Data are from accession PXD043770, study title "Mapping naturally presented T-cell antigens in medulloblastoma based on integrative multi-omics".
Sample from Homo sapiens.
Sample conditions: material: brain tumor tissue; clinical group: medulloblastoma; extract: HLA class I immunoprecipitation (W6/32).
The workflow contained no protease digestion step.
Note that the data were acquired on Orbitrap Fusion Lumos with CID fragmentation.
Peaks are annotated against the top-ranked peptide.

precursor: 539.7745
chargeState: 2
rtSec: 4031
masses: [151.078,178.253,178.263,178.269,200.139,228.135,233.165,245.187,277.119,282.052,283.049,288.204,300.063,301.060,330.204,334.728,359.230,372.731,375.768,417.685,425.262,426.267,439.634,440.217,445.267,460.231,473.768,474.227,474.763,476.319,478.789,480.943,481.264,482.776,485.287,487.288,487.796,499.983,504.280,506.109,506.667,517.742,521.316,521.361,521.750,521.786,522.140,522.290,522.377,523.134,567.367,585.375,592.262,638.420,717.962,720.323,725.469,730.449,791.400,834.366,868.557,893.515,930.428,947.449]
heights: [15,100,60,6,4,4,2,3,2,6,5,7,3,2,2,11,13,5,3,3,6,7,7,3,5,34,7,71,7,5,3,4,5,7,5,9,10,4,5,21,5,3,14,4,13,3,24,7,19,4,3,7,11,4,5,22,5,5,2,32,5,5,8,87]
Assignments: y2 = 245.19, y3 = 359.23, y4 = 487.29, b5 = 592.26, b6 = 720.32, b7 = 834.37, b8 = 947.45, b8-NH3 = 930.43, a2 = 233.17
First choice: FLSDEQNIL
Estimated confidence: 99%
Alternatives: n/a
Modified residues: none | Precursor mass error: +0.2 ppm | Explained intensity: 24% | Bond coverage: 4 of 8 | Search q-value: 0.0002 | Protein: Homeobox protein cut-like 1 (CUX1, P39880) | Organism: Homo sapiens | Precursor neutral mass: 1077.534 Da | Order not shown by the fragments: F1-E5